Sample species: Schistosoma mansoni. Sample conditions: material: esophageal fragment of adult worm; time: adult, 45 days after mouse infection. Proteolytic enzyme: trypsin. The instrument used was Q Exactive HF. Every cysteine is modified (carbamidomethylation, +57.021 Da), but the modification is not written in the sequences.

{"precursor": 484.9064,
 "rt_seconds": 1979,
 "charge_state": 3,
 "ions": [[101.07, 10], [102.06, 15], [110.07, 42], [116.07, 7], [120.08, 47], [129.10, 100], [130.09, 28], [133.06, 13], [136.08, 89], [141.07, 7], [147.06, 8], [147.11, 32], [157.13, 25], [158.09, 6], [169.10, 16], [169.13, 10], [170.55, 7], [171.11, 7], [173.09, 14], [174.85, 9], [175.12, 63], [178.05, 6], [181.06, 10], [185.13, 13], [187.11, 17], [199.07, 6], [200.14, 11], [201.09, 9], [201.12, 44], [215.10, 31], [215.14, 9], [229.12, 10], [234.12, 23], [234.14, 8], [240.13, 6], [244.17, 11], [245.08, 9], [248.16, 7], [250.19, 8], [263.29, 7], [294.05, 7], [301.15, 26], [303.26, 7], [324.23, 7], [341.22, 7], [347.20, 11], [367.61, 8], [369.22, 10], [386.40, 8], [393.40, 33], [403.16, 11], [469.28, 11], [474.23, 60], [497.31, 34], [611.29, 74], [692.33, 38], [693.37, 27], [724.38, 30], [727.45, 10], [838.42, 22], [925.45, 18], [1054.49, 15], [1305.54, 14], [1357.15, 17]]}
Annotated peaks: 175.12 = y1 +R | 474.23 = y4 +SPD | 611.29 = y5 +H | 724.38 = y6 +L | 838.42 = y7 +N | 925.45 = y8 +S | 1054.49 = y9 +E | 215.10 = b2 +VD | 158.09 = y1-NH3 | 187.11 = a2 | 102.06 = E immonium | 110.07 = H immonium
Match: VDLAESNLHSPDR
Estimated confidence: 99%
Lower-ranked matches: -
Modified residues: none; Calculated mass: 1451.7005 Da; Share of listed intensity explained: 30%; Bond coverage: 8 of 12; Neutral mass: 1451.697 Da; Stretches of unproven order: V1-D2, L3-A4, S10-D12